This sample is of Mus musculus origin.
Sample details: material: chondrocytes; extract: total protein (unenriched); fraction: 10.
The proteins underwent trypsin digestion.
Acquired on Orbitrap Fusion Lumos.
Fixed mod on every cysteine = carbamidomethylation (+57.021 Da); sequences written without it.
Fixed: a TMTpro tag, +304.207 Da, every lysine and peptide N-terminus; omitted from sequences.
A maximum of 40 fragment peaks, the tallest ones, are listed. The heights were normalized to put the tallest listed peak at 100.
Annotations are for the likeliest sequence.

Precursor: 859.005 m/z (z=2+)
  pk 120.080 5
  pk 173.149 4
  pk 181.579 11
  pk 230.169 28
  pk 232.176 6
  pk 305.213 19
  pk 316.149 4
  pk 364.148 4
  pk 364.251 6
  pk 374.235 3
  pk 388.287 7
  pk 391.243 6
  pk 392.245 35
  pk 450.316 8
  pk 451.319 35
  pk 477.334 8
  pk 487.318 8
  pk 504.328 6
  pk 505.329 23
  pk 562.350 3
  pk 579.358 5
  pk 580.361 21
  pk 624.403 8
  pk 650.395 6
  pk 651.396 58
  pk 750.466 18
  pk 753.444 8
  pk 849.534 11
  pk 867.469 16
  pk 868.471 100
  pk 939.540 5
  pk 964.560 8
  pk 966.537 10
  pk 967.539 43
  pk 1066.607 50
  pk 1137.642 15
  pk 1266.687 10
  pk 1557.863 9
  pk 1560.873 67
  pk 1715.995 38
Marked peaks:
y1 451.319
y2 580.361
y3 651.396
y4 750.466
y5 849.534
y6 964.560
b1 392.245
b2 505.329
b4 753.444
b5 868.471
b6 967.539
b7 1066.607
b8 1137.642
b9 1266.687
y2-18 562.350
b2-18 487.318
a1 364.251
a2 477.334
a3 624.403
a6 939.540
internal-TDV 316.149
internal-FTD 364.148
F immonium 120.080
cleaved tag 305.213
Likeliest peptide: SLFTDVVAEK
Confidence in the match: 99%
Competing matches: none found
Modifications: only the fixed ones
Molecular formula: C66[13C]14H131N13[15N]4O23
Calculated monoisotopic mass: 1715.9955 Da
Bond coverage: 8 of 9
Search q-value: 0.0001
Measured neutral mass: 1715.995 Da